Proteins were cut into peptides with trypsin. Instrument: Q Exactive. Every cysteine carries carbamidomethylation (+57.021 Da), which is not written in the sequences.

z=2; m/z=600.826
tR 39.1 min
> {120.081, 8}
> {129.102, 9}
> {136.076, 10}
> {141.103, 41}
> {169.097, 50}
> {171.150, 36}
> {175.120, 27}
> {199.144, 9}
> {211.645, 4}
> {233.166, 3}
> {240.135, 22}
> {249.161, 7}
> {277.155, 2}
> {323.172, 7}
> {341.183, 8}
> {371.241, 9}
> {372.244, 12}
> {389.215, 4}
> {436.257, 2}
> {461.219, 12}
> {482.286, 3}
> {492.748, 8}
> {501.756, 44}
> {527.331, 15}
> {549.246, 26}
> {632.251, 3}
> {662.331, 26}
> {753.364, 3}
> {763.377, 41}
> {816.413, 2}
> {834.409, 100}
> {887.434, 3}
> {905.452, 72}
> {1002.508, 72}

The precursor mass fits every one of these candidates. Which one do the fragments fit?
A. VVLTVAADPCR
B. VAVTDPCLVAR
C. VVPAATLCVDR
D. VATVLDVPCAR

Candidate C. Matching b and y ions: 4 for A, 1 for B, 10 for C and 1 for D.

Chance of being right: 99%
Peak identities: y(1) 175.120, y(3) 389.215, y(4) 549.246, y(5) 662.331, y(6) 763.377, y(7) 834.409, y(8) 905.452, y(9) 1002.508, y(9)(2+) 501.756, b(2) 199.144, y(8)-18 887.434, y(9)-18(2+) 492.748, a(2) 171.150, int. PA-28 141.103, int. PA 169.097, int. PAA 240.135, int. PAAT 341.183